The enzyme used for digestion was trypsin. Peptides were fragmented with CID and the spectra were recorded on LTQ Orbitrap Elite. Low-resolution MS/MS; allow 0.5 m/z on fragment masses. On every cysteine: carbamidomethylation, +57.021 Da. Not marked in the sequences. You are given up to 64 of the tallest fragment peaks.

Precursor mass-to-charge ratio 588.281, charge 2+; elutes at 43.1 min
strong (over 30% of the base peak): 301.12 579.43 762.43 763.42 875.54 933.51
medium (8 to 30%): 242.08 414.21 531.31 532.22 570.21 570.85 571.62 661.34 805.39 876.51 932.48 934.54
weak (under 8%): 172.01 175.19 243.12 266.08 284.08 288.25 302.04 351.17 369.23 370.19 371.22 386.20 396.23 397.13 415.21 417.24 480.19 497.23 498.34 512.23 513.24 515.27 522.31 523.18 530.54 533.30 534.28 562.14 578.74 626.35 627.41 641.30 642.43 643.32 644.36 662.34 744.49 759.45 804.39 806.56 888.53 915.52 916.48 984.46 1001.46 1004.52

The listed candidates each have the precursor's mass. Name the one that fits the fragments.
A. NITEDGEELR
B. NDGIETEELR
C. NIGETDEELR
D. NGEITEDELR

D, namely NGEITEDELR.

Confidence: 0.99
Peak identities: [(175.19, "y1"), (288.25, "y2"), (417.24, "y3"), (532.22, "y4"), (661.34, "y5"), (762.43, "y6"), (875.54, "y7"), (1004.52, "y8"), (531.31, "y9 2+"), (172.01, "b2"), (301.12, "b3"), (414.21, "b4"), (759.45, "b7"), (888.53, "b8"), (1001.46, "b9"), (284.08, "b3-NH3"), (396.23, "b4-H2O"), (497.23, "b5-H2O"), (498.34, "b5-NH3"), (626.35, "b6-H2O"), (984.46, "b9-NH3"), (386.20, "a4"), (579.43, "p-H2O 2+"), (415.21, "b4 isotope"), (533.30, "y4 isotope"), (662.34, "y5 isotope"), (763.42, "y6 isotope"), (876.51, "y7 isotope")]